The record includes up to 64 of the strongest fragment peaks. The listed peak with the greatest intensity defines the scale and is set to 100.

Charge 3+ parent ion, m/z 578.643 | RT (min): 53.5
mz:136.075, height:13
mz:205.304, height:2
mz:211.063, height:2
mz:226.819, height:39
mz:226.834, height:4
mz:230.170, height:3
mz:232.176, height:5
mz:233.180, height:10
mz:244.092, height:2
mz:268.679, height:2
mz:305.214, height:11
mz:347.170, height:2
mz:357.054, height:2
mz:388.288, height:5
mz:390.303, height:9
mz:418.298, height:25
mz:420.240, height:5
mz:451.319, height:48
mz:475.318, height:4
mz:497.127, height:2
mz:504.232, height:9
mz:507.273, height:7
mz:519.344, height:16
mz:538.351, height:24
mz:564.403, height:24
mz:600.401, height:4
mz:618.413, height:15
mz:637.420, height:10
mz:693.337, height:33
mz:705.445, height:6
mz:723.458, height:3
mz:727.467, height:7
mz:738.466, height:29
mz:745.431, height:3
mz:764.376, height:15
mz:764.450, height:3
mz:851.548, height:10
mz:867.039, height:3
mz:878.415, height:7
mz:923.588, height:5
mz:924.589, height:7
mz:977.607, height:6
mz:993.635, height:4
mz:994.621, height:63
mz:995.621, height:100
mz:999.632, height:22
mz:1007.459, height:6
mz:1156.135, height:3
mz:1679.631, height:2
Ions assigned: y1 (451.319); y2 (564.403); y3 (727.467); b1 (420.240); b2 (507.273); b4 (693.337); b5 (764.376); b6 (878.415); b7 (1007.459); Y immonium (136.075); whole tag (305.214)
Likeliest peptide: [TMTpro]-DSADANEYLK[TMTpro]
Certainty: 99%
PTMs: a TMTpro tag on the N-terminus and a TMTpro tag on K10; Elemental formula: C63[13C]14H122N14[15N]4O26; Source protein: Tail-specific protease (prc, Q6MP94); Residues: 149-158; Taxon: Bdellovibrio bacteriovorus

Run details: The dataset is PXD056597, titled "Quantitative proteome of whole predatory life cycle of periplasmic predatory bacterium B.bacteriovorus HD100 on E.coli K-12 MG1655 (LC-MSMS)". The specimen is from Bdellovibrio bacteriovorus HD100. Recorded for this sample: strain: HD100 and K-12 MG1655; material: cell pellet; genotype: wild type; medium: Ca/HEPES buffer. Digestion of the proteins employed trypsin. The mass spectrometer used for acquisition was Orbitrap Fusion Lumos.